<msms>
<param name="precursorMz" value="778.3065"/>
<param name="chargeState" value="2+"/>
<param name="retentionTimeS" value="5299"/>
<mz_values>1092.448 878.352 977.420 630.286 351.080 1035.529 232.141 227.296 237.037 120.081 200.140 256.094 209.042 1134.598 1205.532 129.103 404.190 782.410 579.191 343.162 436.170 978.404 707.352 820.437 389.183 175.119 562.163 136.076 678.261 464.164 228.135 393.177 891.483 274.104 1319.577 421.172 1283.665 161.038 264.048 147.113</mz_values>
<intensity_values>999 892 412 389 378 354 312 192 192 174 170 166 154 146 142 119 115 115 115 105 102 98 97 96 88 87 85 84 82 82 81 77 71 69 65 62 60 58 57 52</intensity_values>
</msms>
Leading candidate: SC[Methylthio]NIDVVC[Methylthio]PEGDGR
How sure: very high, 99%
Modified residues: methylthio (MMTS) blocking on C2 and methylthio (MMTS) blocking on C8 | Precursor error: +3.2 ppm | Taxon: Achromobacter lyticus | Measured neutral mass: 1554.598 Da | Cleavage: one end was not made by the enzyme | Order not fixed by the main ion series: S1-C2, V7-C8, P9-E10, G11-D12
Fragment assignments: 175.119 y(1) +R | 232.141 y(2) +G | 404.190 y(4) +GD | 630.286 y(6) +PE | 878.352 y(8) +VC[Methylthio] | 977.420 y(9) +V | 1092.448 y(10) +D | 1205.532 y(11) +I | 1319.577 y(12) +N | 237.037 b(2) +SC[Methylthio] | 351.080 b(3) +N | 464.164 b(4) +I | 579.191 b(5) +D | 678.261 b(6) +V | 562.163 b(5)-NH3 | 209.042 a(2) | 436.170 a(4) | 200.140 int. NI-CO | 228.135 int. NI | 264.048 int. C[Methylthio]N | 343.162 int. NID

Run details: Derived from Arabidopsis thaliana. Recorded for this sample: strain: Col-0; material: seedlings, 7-day-old; extract: streptavidin pull-down of biotinylated proteins, on-bead trypsin digest. Proteins were subjected to digestion with trypsin. The fragmentation method was HCD, and the measurements were made on Orbitrap Exploris 480.